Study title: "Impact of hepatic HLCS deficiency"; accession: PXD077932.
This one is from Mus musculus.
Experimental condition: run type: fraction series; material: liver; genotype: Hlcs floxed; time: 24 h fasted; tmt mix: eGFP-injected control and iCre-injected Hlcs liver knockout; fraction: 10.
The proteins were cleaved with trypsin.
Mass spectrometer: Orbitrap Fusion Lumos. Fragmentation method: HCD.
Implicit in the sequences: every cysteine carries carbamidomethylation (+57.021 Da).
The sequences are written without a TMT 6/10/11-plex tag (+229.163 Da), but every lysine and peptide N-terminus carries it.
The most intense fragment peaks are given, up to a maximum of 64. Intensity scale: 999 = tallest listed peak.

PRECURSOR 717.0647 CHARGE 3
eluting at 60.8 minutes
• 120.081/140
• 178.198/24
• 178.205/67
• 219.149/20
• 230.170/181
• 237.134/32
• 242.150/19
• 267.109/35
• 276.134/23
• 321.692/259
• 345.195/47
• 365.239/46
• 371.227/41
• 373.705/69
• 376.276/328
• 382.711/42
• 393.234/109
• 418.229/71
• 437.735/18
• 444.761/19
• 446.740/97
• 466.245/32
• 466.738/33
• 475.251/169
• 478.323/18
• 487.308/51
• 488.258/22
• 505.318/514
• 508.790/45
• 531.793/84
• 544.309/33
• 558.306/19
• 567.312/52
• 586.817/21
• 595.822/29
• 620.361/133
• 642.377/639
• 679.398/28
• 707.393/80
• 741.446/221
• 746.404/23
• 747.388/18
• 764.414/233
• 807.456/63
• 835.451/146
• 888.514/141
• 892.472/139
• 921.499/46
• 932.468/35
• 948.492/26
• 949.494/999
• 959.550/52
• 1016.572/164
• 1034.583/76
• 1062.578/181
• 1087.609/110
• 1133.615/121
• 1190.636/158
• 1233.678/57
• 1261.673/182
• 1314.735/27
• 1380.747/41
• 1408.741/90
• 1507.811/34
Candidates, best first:
#1 YLNSGAGGLAGAFVHEK: high
Chemical formula: C92[13C]8H155N23[15N]2O27
Theoretical neutral mass: 2148.1733 Da
Intensity explained: 87%
Protein: Kynureninase (Kynu, Q9CXF0)
Residues: 277-293
Precursor neutral mass: 2148.172 Da
Order not shown by the fragments: L2-N3
Fragment annotation: imm. F (120.081), intact tag (230.170), int. VH (237.134), int. GLA (242.150), int. HE (267.109), int. GAF (276.134), y3²⁺ (321.692), a1 (365.239), y4²⁺ (371.227), y1 (376.276), b1 (393.234), y5²⁺ (444.761), a2 (478.323), y2-H2O (487.308), y2 (505.318), y7²⁺ (508.790), y8²⁺ (544.309), b3 (620.361), y3 (642.377), a4 (679.398), b4 (707.393), y4 (741.446), b5-H2O (746.404), b5-NH3 (747.388), b5 (764.414), a6 (807.456), b6 (835.451), y5 (888.514), b7 (892.472), a8 (921.499), b8-NH3 (932.468), b8 (949.494), y6 (959.550), y7 (1016.572), a9 (1034.583), b9 (1062.578), y8 (1087.609), b10 (1133.615), b11 (1190.636), a12 (1233.678), b12 (1261.673), y11 (1314.735), a13 (1380.747), b13 (1408.741), b14 (1507.811)